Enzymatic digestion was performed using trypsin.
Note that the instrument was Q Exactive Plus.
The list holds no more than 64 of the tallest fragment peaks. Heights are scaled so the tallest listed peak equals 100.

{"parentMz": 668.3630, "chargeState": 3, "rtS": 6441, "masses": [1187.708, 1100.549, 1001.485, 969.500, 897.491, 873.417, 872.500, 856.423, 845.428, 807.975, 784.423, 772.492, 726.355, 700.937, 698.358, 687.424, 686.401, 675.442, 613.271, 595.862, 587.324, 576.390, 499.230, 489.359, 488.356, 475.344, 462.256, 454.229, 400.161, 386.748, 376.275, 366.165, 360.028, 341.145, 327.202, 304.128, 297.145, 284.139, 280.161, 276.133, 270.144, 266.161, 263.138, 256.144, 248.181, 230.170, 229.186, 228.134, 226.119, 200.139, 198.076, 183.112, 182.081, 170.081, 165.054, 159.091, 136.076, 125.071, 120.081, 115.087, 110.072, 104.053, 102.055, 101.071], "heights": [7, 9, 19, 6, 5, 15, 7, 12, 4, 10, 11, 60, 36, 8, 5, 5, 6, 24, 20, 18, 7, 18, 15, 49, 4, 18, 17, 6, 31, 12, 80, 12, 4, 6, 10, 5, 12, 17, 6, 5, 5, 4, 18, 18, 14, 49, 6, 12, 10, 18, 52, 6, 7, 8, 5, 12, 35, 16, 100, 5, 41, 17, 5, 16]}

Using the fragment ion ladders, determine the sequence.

Precursor (3+) at m/z 668.3630: neutral mass 2002.067 Da.

Start at 19.018 (water plus a proton) and follow the y series from the C-terminus:
y1 376.275: +357.257 = K(+229.16)
y2 489.359: +113.084 = L/I
y3 675.442: +186.083 = W
y4 772.492: +97.050 = P
Going from the last y ion to the whole peptide (MH+): 1230.58 = a gap (residues unknown)

b ions: N-terminus first, starting mass one proton (1.007):
b 400.161: +399.154 = a gap (residues unknown)
b 499.230: +99.069 = V
b 613.271: +114.041 = N
b 726.355: +113.084 = L/I
b 873.417: +147.062 = F
b 1001.485: +128.068 = Q
b 1100.549: +99.064 = V

Given the precursor mass, the b ion at 1100.549 and the y ion at 772.492 break bonds that are 131.04 apart: M

These steps get as far as <gap 399.154>VNLFQVMPWLK(tmt), leaving the gaps open. Each L may be isoleucine.

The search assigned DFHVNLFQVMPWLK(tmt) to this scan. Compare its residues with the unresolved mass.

DFH weighs 399.154, for the gap of 399.154.
Peptide mass: 2002.070 Da (calculated).

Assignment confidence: firm
Ion assignments: {"imm Q": 101.071, "imm M": 104.053, "imm H": 110.072, "imm F": 120.081, "imm W": 159.091, "internal NL-CO": 200.139, "internal NL": 228.134, "tag ion": 230.170, "internal PW-CO": 256.144, "internal FQ": 276.133, "internal PW": 284.139, "internal VNL": 327.202, "y1": 376.275, "y4^2": 386.748, "b3": 400.161, "y2": 489.359, "b4": 499.230, "b5": 613.271, "y3": 675.442, "a6": 698.358, "b6": 726.355, "y4": 772.492, "a7": 845.428, "b7": 873.417, "b8": 1001.485, "b9": 1100.549}